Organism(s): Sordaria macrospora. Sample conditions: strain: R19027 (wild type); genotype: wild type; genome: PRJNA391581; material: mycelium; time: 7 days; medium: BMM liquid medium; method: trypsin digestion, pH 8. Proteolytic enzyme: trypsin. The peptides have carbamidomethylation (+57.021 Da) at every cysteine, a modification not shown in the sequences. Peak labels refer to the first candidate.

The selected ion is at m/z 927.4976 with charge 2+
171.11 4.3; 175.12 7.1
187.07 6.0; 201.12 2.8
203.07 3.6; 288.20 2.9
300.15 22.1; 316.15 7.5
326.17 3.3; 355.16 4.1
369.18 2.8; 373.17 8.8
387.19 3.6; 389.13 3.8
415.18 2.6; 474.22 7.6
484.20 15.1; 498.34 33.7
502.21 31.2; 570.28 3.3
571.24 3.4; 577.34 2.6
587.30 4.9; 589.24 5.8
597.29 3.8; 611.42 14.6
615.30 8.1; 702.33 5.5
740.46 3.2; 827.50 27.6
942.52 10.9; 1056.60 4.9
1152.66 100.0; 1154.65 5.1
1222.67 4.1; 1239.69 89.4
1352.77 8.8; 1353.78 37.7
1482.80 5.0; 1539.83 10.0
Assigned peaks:
175.12  y1+
288.20  y2+
498.34  y4+
611.42  y5+
740.46  y6+
827.50  y7+
942.52  y8+
1152.66  y10+
1239.69  y11+
1352.77  y12+
203.07  b2+
316.15  b3+
373.17  b4+
502.21  b5+
615.30  b6+
702.33  b7+
1222.67  y11-NH3+
355.16  b4-H2O+
484.20  b5-H2O+
597.29  b6-H2O+
474.22  a5+
587.30  a6+
171.11  internal-LG
187.07  internal-GE
201.12  internal-IS
300.15  internal-LGE
326.17  internal-PLD
387.19  internal-GEIS
415.18  internal-DLGE
Peptide call: SDLGEISPLDSELPILR (confidence 99%)
Mods: none | Monoisotopic mass: 1852.9782 Da | Mass error: +1.3 ppm | Share of listed intensity explained: 84% | Bonds covered: 13 of 16 | Species: Sordaria macrospora | Observed mass: 1852.981 Da